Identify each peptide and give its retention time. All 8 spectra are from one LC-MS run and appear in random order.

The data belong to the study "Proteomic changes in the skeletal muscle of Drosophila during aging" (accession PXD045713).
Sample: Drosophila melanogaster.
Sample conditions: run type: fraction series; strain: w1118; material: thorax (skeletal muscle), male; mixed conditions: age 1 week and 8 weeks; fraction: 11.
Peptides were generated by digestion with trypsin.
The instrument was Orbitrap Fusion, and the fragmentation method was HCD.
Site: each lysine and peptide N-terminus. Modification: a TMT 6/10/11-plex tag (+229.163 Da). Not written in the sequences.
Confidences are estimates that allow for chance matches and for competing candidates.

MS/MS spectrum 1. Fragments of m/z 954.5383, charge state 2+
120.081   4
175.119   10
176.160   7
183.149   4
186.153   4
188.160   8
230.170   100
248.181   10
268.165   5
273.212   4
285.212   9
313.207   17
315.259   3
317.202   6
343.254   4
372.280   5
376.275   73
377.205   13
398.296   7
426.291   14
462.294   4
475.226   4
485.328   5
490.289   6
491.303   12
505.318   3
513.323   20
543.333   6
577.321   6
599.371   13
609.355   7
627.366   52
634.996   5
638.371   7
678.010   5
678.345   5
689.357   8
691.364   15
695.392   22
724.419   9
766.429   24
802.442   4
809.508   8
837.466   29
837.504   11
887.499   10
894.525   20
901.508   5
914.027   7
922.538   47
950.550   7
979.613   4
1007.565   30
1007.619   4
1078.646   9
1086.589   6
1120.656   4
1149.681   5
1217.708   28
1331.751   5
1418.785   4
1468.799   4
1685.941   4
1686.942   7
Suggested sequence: M(+15.99)LSNPIGIAAGFDK
Certainty: very high, 99%
Fragment annotation:
120.081   4 imm F
175.119   10 n/a
176.160   7 n/a
183.149   4 n/a
186.153   4 n/a
188.160   8 n/a
230.170   100 tag ion
248.181   10 n/a
268.165   5 int. PIG
273.212   4 n/a
285.212   9 n/a
313.207   17 n/a
315.259   3 n/a
317.202   6 n/a
343.254   4 n/a
372.280   5 n/a
376.275   73 y1
377.205   13 b1
398.296   7 n/a
426.291   14 b2-CH4SO
462.294   4 a2
475.226   4 n/a
485.328   5 n/a
490.289   6 b2
491.303   12 y2
505.318   3 n/a
513.323   20 b3-CH4SO
543.333   6 n/a
577.321   6 b3
599.371   13 n/a
609.355   7 y10++
627.366   52 b4-CH4SO
634.996   5 n/a
638.371   7 y3
678.010   5 n/a
678.345   5 n/a
689.357   8 n/a
691.364   15 b4
695.392   22 y4
724.419   9 b5-CH4SO
766.429   24 y5
802.442   4 n/a
809.508   8 n/a
837.466   29 y6
837.504   11 b6-CH4SO
887.499   10 n/a
894.525   20 b7-CH4SO
901.508   5 b6
914.027   7 n/a
922.538   47 precursor-CH4SO++
950.550   7 y7
979.613   4 n/a
1007.565   30 y8
1007.619   4 n/a
1078.646   9 b9-CH4SO
1086.589   6 n/a
1120.656   4 y9
1149.681   5 b10-CH4SO
1217.708   28 y10
1331.751   5 y11
1418.785   4 y12
1468.799   4 b13-CH4SO
1685.941   4 n/a
1686.942   7 n/a
Elution time: 96.1 minutes

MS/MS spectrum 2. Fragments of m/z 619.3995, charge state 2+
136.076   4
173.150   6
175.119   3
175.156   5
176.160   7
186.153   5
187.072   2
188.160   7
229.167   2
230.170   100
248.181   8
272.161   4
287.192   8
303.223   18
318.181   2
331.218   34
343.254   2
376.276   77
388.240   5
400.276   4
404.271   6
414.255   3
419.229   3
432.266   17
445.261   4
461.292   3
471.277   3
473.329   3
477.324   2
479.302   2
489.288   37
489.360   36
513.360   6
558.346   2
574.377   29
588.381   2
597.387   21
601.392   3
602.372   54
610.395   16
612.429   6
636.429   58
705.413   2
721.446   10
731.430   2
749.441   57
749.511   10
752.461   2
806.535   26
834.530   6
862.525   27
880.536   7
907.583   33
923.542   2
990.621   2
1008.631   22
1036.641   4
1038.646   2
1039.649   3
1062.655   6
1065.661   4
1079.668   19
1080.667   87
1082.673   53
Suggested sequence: TTGIFIK
Certainty: very high, 99%
Fragment annotation:
136.076   4 n/a
173.150   6 n/a
175.119   3 n/a
175.156   5 n/a
176.160   7 n/a
186.153   5 n/a
187.072   2 n/a
188.160   7 n/a
229.167   2 n/a
230.170   100 tag ion
248.181   8 n/a
272.161   4 int. TGI
287.192   8 n/a
303.223   18 a1
318.181   2 int. GIF
331.218   34 b1
343.254   2 n/a
376.276   77 y1
388.240   5 n/a
400.276   4 n/a
404.271   6 a2
414.255   3 b2-H2O
419.229   3 int. TGIF
432.266   17 b2
445.261   4 n/a
461.292   3 a3
471.277   3 b3-H2O
473.329   3 n/a
477.324   2 n/a
479.302   2 n/a
489.288   37 b3
489.360   36 y2
513.360   6 n/a
558.346   2 n/a
574.377   29 a4
588.381   2 n/a
597.387   21 n/a
601.392   3 n/a
602.372   54 b4
610.395   16 precursor-H2O++
612.429   6 n/a
636.429   58 y3
705.413   2 n/a
721.446   10 a5
731.430   2 b5-H2O
749.441   57 b5
749.511   10 y4
752.461   2 n/a
806.535   26 y5
834.530   6 a6
862.525   27 b6
880.536   7 n/a
907.583   33 y6
923.542   2 n/a
990.621   2 n/a
1008.631   22 n/a
1036.641   4 n/a
1038.646   2 n/a
1039.649   3 n/a
1062.655   6 n/a
1065.661   4 n/a
1079.668   19 n/a
1080.667   87 n/a
1082.673   53 n/a
Elution time: 68.8 minutes

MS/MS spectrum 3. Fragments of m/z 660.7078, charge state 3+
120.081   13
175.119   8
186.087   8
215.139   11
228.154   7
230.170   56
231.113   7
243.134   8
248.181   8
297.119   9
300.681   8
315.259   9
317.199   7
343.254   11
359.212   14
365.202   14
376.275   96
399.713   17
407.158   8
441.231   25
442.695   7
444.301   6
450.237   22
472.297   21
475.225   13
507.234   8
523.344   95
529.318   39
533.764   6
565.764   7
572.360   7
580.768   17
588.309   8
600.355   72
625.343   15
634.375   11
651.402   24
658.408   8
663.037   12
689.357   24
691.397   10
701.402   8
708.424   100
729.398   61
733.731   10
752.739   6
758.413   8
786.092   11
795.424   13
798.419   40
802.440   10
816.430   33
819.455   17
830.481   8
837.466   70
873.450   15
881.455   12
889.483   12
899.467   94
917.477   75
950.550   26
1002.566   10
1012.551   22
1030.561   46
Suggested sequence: EIGAESTLIEGQFK
Certainty: very high, 99%
Fragment annotation:
120.081   13 imm F
175.119   8 n/a
186.087   8 int. GQ
215.139   11 int. TL
228.154   7 n/a
230.170   56 tag ion
231.113   7 n/a
243.134   8 int. IE
248.181   8 n/a
297.119   9 n/a
300.681   8 n/a
315.259   9 n/a
317.199   7 n/a
343.254   11 n/a
359.212   14 b1
365.202   14 n/a
376.275   96 y1
399.713   17 n/a
407.158   8 n/a
441.231   25 n/a
442.695   7 n/a
444.301   6 a2
450.237   22 n/a
472.297   21 b2
475.225   13 n/a
507.234   8 n/a
523.344   95 y2
529.318   39 b3
533.764   6 n/a
565.764   7 n/a
572.360   7 a4
580.768   17 n/a
588.309   8 n/a
600.355   72 b4
625.343   15 n/a
634.375   11 y3-NH3
651.402   24 y3
658.408   8 n/a
663.037   12 n/a
689.357   24 n/a
691.397   10 y4-NH3
701.402   8 a5
708.424   100 y4
729.398   61 b5
733.731   10 n/a
752.739   6 n/a
758.413   8 n/a
786.092   11 n/a
795.424   13 n/a
798.419   40 b6-H2O
802.440   10 y13-H2O++
816.430   33 b6
819.455   17 y5-H2O
830.481   8 n/a
837.466   70 y5
873.450   15 n/a
881.455   12 n/a
889.483   12 a7
899.467   94 b7-H2O
917.477   75 b7
950.550   26 y6
1002.566   10 a8
1012.551   22 b8-H2O
1030.561   46 b8
Elution time: 78.2 minutes

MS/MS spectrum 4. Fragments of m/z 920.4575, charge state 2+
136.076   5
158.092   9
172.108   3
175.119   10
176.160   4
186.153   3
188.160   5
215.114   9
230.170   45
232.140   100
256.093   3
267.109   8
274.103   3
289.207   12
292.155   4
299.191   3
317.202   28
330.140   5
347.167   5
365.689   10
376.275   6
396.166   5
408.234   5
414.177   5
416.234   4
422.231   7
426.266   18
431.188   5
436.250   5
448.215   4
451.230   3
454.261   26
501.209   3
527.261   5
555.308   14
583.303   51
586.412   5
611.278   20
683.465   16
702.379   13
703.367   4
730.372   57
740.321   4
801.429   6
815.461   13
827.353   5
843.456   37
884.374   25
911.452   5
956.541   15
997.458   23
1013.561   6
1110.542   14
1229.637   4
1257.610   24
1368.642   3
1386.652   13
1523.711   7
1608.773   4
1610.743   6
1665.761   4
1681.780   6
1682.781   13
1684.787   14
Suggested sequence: SHEFIIGSEYTDGR
Certainty: very high, 99%
Fragment annotation:
136.076   5 imm Y
158.092   9 y1-NH3
172.108   3 n/a
175.119   10 y1
176.160   4 n/a
186.153   3 n/a
188.160   5 n/a
215.114   9 y2-NH3
230.170   45 tag ion
232.140   100 y2
256.093   3 int. GSE-H2O
267.109   8 int. HE
274.103   3 int. GSE
289.207   12 a1
292.155   4 n/a
299.191   3 n/a
317.202   28 b1
330.140   5 y3-NH3
347.167   5 y3
365.689   10 n/a
376.275   6 n/a
396.166   5 n/a
408.234   5 n/a
414.177   5 y7++
416.234   4 n/a
422.231   7 n/a
426.266   18 a2
431.188   5 y4-NH3
436.250   5 b2-H2O
448.215   4 y4
451.230   3 n/a
454.261   26 b2
501.209   3 n/a
527.261   5 int. HEFI
555.308   14 a3
583.303   51 b3
586.412   5 n/a
611.278   20 y5
683.465   16 n/a
702.379   13 a4
703.367   4 n/a
730.372   57 b4
740.321   4 y6
801.429   6 n/a
815.461   13 a5
827.353   5 y7
843.456   37 b5
884.374   25 y8
911.452   5 precursor-H2O++
956.541   15 b6
997.458   23 y9
1013.561   6 b7
1110.542   14 y10
1229.637   4 b9
1257.610   24 y11
1368.642   3 y12-H2O
1386.652   13 y12
1523.711   7 y13
1608.773   4 b12
1610.743   6 n/a
1665.761   4 n/a
1681.780   6 n/a
1682.781   13 n/a
1684.787   14 n/a
Elution time: 43.1 minutes

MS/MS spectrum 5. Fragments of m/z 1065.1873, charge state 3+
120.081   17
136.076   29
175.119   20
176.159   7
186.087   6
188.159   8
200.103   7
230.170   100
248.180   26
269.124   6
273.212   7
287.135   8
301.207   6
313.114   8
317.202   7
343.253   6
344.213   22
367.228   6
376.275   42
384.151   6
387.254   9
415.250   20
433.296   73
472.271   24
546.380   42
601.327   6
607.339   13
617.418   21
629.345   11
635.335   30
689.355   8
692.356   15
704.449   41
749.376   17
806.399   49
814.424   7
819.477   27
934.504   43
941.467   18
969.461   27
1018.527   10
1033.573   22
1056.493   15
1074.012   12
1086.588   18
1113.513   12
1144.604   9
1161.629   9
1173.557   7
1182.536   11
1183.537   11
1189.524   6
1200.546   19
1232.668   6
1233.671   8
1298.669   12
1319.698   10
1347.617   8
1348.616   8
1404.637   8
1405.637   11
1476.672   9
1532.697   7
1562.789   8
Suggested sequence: NAGYGGGYSGSFGAGVDGASAQVDDSALGK
Certainty: very high, 99%
Fragment annotation:
120.081   17 imm F
136.076   29 imm Y
175.119   20 n/a
176.159   7 n/a
186.087   6 int. GAG
188.159   8 n/a
200.103   7 int. AQ
230.170   100 tag ion
248.180   26 n/a
269.124   6 int. SAQ-H2O
273.212   7 n/a
287.135   8 int. SAQ
301.207   6 n/a
313.114   8 n/a
317.202   7 n/a
343.253   6 n/a
344.213   22 b1
367.228   6 n/a
376.275   42 y1
384.151   6 n/a
387.254   9 a2
415.250   20 b2
433.296   73 y2
472.271   24 b3
546.380   42 y3
601.327   6 n/a
607.339   13 a4
617.418   21 y4
629.345   11 n/a
635.335   30 b4
689.355   8 n/a
692.356   15 b5
704.449   41 y5
749.376   17 b6
806.399   49 b7
814.424   7 n/a
819.477   27 y6
934.504   43 y7
941.467   18 a8
969.461   27 b8
1018.527   10 n/a
1033.573   22 y8
1056.493   15 b9
1074.012   12 n/a
1086.588   18 n/a
1113.513   12 b10
1144.604   9 y9-NH3
1161.629   9 y9
1173.557   7 n/a
1182.536   11 b11-H2O
1183.537   11 b11-H2O iso1
1189.524   6 n/a
1200.546   19 b11
1232.668   6 y10
1233.671   8 y10 iso1
1298.669   12 n/a
1319.698   10 y11
1347.617   8 b12
1348.616   8 b12 iso1
1404.637   8 b13
1405.637   11 b13 iso1
1476.672   9 n/a
1532.697   7 b15
1562.789   8 y14
Elution time: 67.9 minutes

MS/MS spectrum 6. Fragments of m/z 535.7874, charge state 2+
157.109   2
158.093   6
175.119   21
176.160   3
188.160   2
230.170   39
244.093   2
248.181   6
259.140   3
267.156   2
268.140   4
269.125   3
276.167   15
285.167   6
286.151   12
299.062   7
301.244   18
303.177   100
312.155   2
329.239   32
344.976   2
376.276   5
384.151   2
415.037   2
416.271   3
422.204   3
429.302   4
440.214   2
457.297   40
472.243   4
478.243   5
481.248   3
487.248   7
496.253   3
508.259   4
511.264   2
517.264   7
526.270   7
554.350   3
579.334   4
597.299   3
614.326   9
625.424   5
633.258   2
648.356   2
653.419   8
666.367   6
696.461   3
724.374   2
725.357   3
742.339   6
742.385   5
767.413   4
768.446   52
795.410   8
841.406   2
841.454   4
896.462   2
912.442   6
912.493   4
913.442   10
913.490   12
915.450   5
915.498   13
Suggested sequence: VSYSETR
Certainty: very high, 99%
Fragment annotation:
157.109   2 y1-H2O
158.093   6 y1-NH3
175.119   21 y1
176.160   3 n/a
188.160   2 n/a
230.170   39 tag ion
244.093   2 n/a
248.181   6 n/a
259.140   3 y2-NH3
267.156   2 n/a
268.140   4 n/a
269.125   3 n/a
276.167   15 y2
285.167   6 n/a
286.151   12 n/a
299.062   7 n/a
301.244   18 a1
303.177   100 n/a
312.155   2 n/a
329.239   32 b1
344.976   2 n/a
376.276   5 n/a
384.151   2 n/a
415.037   2 n/a
416.271   3 b2
422.204   3 n/a
429.302   4 n/a
440.214   2 n/a
457.297   40 n/a
472.243   4 n/a
478.243   5 n/a
481.248   3 n/a
487.248   7 n/a
496.253   3 n/a
508.259   4 n/a
511.264   2 n/a
517.264   7 n/a
526.270   7 n/a
554.350   3 n/a
579.334   4 b3
597.299   3 n/a
614.326   9 n/a
625.424   5 n/a
633.258   2 n/a
648.356   2 b4-H2O
653.419   8 n/a
666.367   6 b4
696.461   3 n/a
724.374   2 n/a
725.357   3 n/a
742.339   6 y6
742.385   5 n/a
767.413   4 a5
768.446   52 n/a
795.410   8 b5
841.406   2 n/a
841.454   4 n/a
896.462   2 b6
912.442   6 n/a
912.493   4 n/a
913.442   10 n/a
913.490   12 n/a
915.450   5 n/a
915.498   13 n/a
Likely co-fragmented peptide: VQPVDQR (2+), giving 303.177 (y2) | 457.297 (b2) | 554.350 (b3) | 614.326 (y5) | 653.419 (b4) | 742.385 (y6) | 768.446 (b5)
Elution time: 29.1 minutes

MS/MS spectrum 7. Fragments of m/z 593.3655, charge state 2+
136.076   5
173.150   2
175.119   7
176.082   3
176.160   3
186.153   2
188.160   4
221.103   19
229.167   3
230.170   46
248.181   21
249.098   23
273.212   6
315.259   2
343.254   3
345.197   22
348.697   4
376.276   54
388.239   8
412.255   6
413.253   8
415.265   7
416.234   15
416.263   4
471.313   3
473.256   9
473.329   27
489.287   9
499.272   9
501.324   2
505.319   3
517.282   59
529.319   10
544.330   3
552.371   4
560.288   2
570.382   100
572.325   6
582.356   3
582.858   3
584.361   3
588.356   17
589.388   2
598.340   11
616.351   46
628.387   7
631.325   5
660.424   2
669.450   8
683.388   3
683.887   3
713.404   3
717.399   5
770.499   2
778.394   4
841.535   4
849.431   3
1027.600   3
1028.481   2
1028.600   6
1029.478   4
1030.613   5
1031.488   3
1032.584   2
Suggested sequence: DATVPPK
Certainty: very high, 99%
Fragment annotation:
136.076   5 n/a
173.150   2 n/a
175.119   7 n/a
176.082   3 n/a
176.160   3 n/a
186.153   2 n/a
188.160   4 n/a
221.103   19 n/a
229.167   3 n/a
230.170   46 tag ion
248.181   21 n/a
249.098   23 n/a
273.212   6 n/a
315.259   2 n/a
343.254   3 n/a
345.197   22 b1
348.697   4 n/a
376.276   54 y1
388.239   8 a2
412.255   6 n/a
413.253   8 n/a
415.265   7 n/a
416.234   15 b2
416.263   4 n/a
471.313   3 n/a
473.256   9 n/a
473.329   27 y2
489.287   9 a3
499.272   9 b3-H2O
501.324   2 n/a
505.319   3 n/a
517.282   59 b3
529.319   10 n/a
544.330   3 n/a
552.371   4 y3-H2O
560.288   2 n/a
570.382   100 y3
572.325   6 n/a
582.356   3 n/a
582.858   3 n/a
584.361   3 precursor-H2O++
588.356   17 a4
589.388   2 n/a
598.340   11 b4-H2O
616.351   46 b4
628.387   7 n/a
631.325   5 n/a
660.424   2 n/a
669.450   8 y4
683.388   3 n/a
683.887   3 n/a
713.404   3 b5
717.399   5 n/a
770.499   2 y5
778.394   4 n/a
841.535   4 y6
849.431   3 n/a
1027.600   3 n/a
1028.481   2 n/a
1028.600   6 n/a
1029.478   4 n/a
1030.613   5 n/a
1031.488   3 n/a
1032.584   2 n/a
Elution time: 33.1 minutes

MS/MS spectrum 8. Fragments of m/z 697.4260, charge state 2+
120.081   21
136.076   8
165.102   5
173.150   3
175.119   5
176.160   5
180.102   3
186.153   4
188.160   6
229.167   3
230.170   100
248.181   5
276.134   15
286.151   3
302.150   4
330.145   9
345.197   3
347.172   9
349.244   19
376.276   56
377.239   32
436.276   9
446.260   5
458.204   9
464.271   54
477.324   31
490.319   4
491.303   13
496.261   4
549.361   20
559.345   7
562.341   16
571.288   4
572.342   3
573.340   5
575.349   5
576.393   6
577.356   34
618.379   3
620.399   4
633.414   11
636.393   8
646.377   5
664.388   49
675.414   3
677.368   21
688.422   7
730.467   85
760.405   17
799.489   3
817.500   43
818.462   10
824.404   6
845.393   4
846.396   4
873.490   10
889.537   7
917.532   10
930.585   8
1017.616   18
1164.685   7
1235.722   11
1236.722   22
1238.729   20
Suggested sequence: FSISPGVTK
Certainty: very high, 99%
Fragment annotation:
120.081   21 imm F
136.076   8 n/a
165.102   5 n/a
173.150   3 n/a
175.119   5 n/a
176.160   5 n/a
180.102   3 n/a
186.153   4 n/a
188.160   6 n/a
229.167   3 n/a
230.170   100 tag ion
248.181   5 n/a
276.134   15 n/a
286.151   3 n/a
302.150   4 n/a
330.145   9 n/a
345.197   3 n/a
347.172   9 n/a
349.244   19 a1
376.276   56 y1
377.239   32 b1
436.276   9 a2
446.260   5 b2-H2O
458.204   9 n/a
464.271   54 b2
477.324   31 y2
490.319   4 n/a
491.303   13 n/a
496.261   4 n/a
549.361   20 a3
559.345   7 b3-H2O
562.341   16 n/a
571.288   4 n/a
572.342   3 n/a
573.340   5 n/a
575.349   5 n/a
576.393   6 y3
577.356   34 b3
618.379   3 n/a
620.399   4 n/a
633.414   11 y4
636.393   8 a4
646.377   5 b4-H2O
664.388   49 b4
675.414   3 n/a
677.368   21 n/a
688.422   7 precursor-H2O++
730.467   85 y5
760.405   17 n/a
799.489   3 y6-H2O
817.500   43 y6
818.462   10 b6
824.404   6 n/a
845.393   4 n/a
846.396   4 n/a
873.490   10 n/a
889.537   7 a7
917.532   10 b7
930.585   8 y7
1017.616   18 y8
1164.685   7 n/a
1235.722   11 n/a
1236.722   22 n/a
1238.729   20 n/a
Elution time: 67.8 minutes